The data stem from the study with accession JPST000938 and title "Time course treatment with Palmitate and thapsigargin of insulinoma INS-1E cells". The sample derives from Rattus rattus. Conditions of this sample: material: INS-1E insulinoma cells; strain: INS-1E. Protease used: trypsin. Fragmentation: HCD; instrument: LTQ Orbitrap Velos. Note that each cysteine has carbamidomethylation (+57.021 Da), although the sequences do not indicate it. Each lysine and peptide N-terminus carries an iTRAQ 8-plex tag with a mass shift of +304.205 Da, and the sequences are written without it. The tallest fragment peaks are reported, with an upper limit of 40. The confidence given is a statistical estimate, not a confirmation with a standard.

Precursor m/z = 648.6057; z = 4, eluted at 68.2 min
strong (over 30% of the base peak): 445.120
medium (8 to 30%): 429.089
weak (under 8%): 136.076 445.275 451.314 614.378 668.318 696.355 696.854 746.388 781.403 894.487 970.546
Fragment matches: {"imm. Y": 136.076, "y1": 451.314, "y2": 614.378, "b3": 668.318, "b4": 781.403, "b5": 894.487, "y5": 970.546}
Candidate: M[Oxidation]TDLLEEGVTVIENIYK
Reliability: 90%
Mods: oxidation on M1
Monoisotopic mass: 2590.4025 Da
Error: -3.4 ppm
Protein match: Syntaxin binding protein 3 (Stxbp3, Q99PV2)
Neutral mass: 2590.394 Da
Residues whose order the peaks leave open: M1-D3, E6-I12, E13-I15